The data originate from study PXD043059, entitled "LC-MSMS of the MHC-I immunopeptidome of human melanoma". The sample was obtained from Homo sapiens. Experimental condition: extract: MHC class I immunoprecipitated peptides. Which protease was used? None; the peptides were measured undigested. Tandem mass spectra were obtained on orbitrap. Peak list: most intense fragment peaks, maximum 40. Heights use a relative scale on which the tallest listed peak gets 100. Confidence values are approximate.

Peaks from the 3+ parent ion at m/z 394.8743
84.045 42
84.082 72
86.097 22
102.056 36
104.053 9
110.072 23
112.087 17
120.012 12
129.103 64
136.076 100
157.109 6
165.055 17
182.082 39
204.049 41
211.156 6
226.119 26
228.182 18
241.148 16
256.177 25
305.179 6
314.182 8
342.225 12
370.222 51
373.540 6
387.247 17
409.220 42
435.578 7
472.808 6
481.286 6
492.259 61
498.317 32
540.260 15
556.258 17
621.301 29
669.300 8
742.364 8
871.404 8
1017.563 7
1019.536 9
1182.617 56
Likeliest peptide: RVNKEM[Oxidation]ARY
Assignment confidence: 99%
Chemical formula: C49H83N17O15S; Calculated monoisotopic mass: 1181.5975 Da; Precursor error: +3.0 ppm; Backbone bonds with an ion: 6 of 8; Protein's organism: Homo sapiens; Neutral mass: 1181.601 Da; Stretches of unproven order: R1-V2, A7-R8
Peaks accounted for:
182.082 → y1
409.220 → y3
556.258 → y4
256.177 → b2
370.222 → b3
498.317 → b4
314.182 → b5++
621.301 → y5-CH4SO
481.286 → b4-NH3
241.148 → b4-NH3++
305.179 → b5-H2O++
492.259 → b8-H2O++
228.182 → a2
342.225 → a3
373.540 → precursor-CH4SO+++
1182.617 → precursor
84.045 → imm. E-H2O
84.082 → imm. K-NH3
102.056 → imm. E
104.053 → imm. M
112.087 → imm. R-NH3
136.076 → imm. Y